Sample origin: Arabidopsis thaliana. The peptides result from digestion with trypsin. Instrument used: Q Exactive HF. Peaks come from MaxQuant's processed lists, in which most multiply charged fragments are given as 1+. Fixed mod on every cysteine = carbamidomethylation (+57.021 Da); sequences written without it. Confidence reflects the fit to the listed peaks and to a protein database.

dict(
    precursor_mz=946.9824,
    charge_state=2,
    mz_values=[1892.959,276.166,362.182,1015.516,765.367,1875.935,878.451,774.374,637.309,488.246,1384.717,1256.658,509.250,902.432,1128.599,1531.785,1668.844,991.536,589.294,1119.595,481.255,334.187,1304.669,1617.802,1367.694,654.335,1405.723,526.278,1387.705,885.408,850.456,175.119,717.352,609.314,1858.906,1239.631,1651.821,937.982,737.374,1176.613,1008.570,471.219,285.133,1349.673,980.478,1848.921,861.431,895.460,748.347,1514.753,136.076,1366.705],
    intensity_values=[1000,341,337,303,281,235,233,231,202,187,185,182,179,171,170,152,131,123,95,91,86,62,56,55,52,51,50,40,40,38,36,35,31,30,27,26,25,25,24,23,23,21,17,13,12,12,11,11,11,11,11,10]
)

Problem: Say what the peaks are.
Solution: y1 at 175.119, y2 at 276.166, internal-HF at 285.133, a3 at 334.187, b3 at 362.182, y4-NH3 at 471.219, a4 at 481.255, y4 at 488.246, b4 at 509.250, internal-LHFQ at 526.278, y5 at 589.294, a5 at 609.314, b5 at 637.309, y6 at 717.352, a6 at 737.374, b6-NH3 at 748.347, b6 at 765.367, y7 at 774.374, a7 at 850.456, b7-NH3 at 861.431, b7 at 878.451, y8-NH3 at 885.408, y8 at 902.432, parent-H2O++ at 937.982, b8 at 991.536, y9 at 1015.516, b9 at 1119.595, y10 at 1128.599, b10 at 1176.613, y11-NH3 at 1239.631, y11 at 1256.658, b11 at 1304.669, y12-H2O at 1366.705, y12-NH3 at 1367.694, y12 at 1384.717, b12-H2O at 1387.705, b12 at 1405.723, y13-NH3 at 1514.753, y13 at 1531.785, b14 at 1617.802, y14-NH3 at 1651.821, y14 at 1668.844, parent at 1892.959

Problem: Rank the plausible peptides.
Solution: (-17.03)-QLHFQQILQGQTPDTR - firm

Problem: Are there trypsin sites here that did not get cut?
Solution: No site was missed.